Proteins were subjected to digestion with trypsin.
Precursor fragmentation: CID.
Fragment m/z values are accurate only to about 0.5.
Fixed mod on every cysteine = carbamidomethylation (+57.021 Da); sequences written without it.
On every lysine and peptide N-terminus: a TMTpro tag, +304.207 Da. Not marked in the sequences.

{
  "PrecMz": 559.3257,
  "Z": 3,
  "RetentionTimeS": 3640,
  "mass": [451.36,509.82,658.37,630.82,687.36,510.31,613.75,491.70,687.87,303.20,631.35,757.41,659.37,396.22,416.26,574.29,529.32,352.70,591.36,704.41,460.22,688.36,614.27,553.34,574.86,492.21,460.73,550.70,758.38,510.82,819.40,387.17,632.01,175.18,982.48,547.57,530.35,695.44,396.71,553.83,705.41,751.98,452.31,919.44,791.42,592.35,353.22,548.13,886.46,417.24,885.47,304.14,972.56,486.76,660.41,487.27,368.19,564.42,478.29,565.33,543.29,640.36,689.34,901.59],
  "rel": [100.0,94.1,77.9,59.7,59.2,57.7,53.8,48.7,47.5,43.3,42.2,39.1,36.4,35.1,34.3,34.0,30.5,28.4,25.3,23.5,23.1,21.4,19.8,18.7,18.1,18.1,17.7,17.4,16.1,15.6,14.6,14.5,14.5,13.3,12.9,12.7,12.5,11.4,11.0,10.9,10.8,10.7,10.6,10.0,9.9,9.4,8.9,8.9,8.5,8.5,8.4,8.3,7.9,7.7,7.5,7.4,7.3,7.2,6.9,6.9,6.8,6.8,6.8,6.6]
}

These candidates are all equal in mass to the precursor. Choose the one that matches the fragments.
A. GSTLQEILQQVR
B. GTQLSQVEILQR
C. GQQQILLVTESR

B, peptide GTQLSQVEILQR. Matched b and y ions by option: 7 for A, 14 for B and 8 for C.

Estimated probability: 0.99
Peak identities: 451.36 b6-H2O++, 509.82 b7++, 658.37 y5, 630.82 b9++, 687.36 b10++, 303.20 y2, 757.41 y6, 659.37 y5 13C, 416.26 y3, 574.29 b8++, 529.32 y4, 591.36 b3, 704.41 b4, 460.22 b6++, 553.34 precursor-H2O+++, 758.38 y6 13C, 175.18 y1, 530.35 y4 13C, 705.41 b4 13C, 919.44 b6, 791.42 b5, 592.35 b3 13C, 417.24 y3 13C, 885.47 y7, 972.56 y8, 486.76 y8++, 543.29 y9++, 640.36 y5-H2O, 901.59 b6-H2O